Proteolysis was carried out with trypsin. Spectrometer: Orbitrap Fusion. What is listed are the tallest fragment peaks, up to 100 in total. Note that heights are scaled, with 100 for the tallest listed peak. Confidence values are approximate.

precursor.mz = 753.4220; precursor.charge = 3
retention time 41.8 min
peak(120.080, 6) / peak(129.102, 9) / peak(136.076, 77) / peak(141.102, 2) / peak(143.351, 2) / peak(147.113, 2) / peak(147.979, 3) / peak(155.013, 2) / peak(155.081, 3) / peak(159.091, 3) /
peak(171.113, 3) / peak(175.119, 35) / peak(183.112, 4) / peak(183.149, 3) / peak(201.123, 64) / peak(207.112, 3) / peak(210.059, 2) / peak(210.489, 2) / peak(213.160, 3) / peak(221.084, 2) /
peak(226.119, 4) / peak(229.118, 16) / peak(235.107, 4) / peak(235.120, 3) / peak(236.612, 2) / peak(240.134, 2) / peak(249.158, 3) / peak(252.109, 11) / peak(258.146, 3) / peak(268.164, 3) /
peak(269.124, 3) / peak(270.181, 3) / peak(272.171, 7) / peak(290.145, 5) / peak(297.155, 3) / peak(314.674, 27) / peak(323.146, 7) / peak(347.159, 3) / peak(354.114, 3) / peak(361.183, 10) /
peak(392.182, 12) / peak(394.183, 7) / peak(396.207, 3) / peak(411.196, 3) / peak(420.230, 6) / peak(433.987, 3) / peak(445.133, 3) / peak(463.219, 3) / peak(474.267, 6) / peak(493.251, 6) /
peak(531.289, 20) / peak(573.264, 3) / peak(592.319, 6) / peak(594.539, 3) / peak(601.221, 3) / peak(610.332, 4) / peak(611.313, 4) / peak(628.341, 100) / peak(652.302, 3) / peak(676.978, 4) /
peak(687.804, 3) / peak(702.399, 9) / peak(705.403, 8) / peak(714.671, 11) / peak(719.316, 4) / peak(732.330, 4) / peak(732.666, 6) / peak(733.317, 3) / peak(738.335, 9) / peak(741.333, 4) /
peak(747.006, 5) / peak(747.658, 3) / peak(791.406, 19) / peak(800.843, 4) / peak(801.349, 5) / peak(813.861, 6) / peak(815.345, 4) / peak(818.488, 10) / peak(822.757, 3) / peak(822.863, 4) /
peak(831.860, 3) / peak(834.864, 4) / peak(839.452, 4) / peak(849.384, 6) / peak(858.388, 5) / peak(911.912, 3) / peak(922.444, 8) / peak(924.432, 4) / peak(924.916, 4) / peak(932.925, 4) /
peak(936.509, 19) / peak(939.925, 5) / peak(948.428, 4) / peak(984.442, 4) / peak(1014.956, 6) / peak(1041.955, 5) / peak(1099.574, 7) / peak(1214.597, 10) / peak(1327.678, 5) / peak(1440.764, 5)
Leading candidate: GGHAAVVLLLLDYPHSVMLPR
Posterior probability: 99%
Mass error: +1.6 ppm; Intensity explained: 32%; Bond coverage: 15 of 20
Assigned peaks:
ion	m/z
imm(Y)	136.076
y1	175.119
y8	936.509
int. LDY	392.182
b3	252.109
y10	1214.597
b9	818.488
y6	702.399
b8	705.403
b4	323.146
y9	1099.574
y2	272.171
b5	394.183
b7	592.319
y7++	420.230
b6	493.251
y12	1440.764
y11	1327.678
y7	839.452
int. AVV	270.181